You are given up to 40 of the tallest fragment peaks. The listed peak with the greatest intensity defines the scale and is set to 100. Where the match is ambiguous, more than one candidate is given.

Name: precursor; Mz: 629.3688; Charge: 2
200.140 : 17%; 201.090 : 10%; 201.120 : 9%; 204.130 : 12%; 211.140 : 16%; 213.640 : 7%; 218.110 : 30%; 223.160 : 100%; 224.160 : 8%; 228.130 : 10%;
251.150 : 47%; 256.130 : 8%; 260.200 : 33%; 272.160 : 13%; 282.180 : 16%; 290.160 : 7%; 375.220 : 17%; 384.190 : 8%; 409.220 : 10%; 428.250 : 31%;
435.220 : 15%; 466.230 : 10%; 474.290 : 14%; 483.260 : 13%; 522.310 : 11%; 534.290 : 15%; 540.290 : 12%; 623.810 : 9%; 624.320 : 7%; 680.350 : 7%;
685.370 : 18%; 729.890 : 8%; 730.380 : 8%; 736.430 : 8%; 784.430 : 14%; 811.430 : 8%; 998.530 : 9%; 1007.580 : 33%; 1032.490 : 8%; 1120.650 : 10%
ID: HISALYVVDLK
Certainty: fairly high, 90%
Mods: none | Molecular formula: C59H96N14O16 | Theoretical neutral mass: 1256.7129 Da | Mass error: +8.1 ppm | Matched intensity: 37% | Backbone bonds with an ion: 8 of 10 | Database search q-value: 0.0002 | Observed mass: 1256.723 Da | Specificity: one end was not made by the enzyme | Order not fixed by the main ion series: S3-A4, L10-K11
Peak assignments:
260.200: y2
375.220: y3
474.290: y4
736.430: y6
1007.580: y9
1120.650: y10
251.150: b2
409.220: b4
522.310: b5
685.370: b6
784.430: b7
998.530: b9
272.160: int ISA

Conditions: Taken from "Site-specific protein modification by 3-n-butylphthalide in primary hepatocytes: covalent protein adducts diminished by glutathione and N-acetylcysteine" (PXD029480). Species sampled: Rattus norvegicus. Protein cleavage by trypsin. Mass spectrometer: Q Exactive HF-X.